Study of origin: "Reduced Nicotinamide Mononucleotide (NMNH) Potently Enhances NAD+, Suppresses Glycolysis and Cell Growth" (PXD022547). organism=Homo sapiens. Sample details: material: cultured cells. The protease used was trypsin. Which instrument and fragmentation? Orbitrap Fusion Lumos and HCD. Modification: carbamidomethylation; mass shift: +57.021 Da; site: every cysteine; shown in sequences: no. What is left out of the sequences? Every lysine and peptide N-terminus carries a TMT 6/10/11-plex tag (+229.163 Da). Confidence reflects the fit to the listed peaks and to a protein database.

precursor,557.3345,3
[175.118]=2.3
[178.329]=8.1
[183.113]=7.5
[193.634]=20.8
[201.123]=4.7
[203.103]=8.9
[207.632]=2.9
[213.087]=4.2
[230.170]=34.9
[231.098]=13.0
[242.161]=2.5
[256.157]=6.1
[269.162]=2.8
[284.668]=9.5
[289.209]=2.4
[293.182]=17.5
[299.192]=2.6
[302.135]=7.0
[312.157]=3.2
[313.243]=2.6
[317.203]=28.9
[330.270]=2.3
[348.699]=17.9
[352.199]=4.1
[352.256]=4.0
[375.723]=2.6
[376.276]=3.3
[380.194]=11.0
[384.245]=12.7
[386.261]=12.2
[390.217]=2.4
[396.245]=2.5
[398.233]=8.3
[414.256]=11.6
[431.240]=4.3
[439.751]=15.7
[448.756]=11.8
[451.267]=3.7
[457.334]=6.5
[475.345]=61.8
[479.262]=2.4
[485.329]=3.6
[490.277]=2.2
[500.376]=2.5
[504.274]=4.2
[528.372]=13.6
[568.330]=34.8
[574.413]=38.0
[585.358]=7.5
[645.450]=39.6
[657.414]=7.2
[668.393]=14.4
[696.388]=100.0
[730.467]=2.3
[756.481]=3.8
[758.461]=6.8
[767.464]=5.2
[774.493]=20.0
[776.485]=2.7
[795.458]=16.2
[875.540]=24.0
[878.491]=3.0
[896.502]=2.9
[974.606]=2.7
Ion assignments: y2 +KV = 475.345, y3 +V = 574.413, y4 +A = 645.450, y5 +E = 774.493, y6 +T = 875.540, y7 +V = 974.606, b1 +S = 317.203, b2 +P = 414.256, b4 +PG = 568.330, b5 +Q = 696.388, b6 +V = 795.458, b7 +T = 896.502, y2-H2O = 457.334, y5-H2O = 756.481, y11-H2O(2+) = 668.393, b2-H2O = 396.245, b7-H2O = 878.491, a1 = 289.209, a2 = 386.261, a6 = 767.464, int. VT-H2O = 183.113, int. VT = 201.123, int. TE-CO = 203.103, int. TE-H2O = 213.087, int. TE = 231.098, int. TEA = 302.135, int. PPGQ = 380.194, int. PPGQV = 479.262, int. AVK = 528.372, int. EAVK = 657.414, whole tag = 230.170
Sequence: SPPGQVTEAVKV (very strong)
Modifications: only the fixed ones; Theoretical neutral mass: 1668.9816 Da; Error: +0.0 ppm; Share of listed intensity explained: 73%; Protein match: Aldo-keto reductase family 1 member B1 (AKR1B1, P15121); Protein's organism: Homo sapiens; Specificity: one end was not made by the enzyme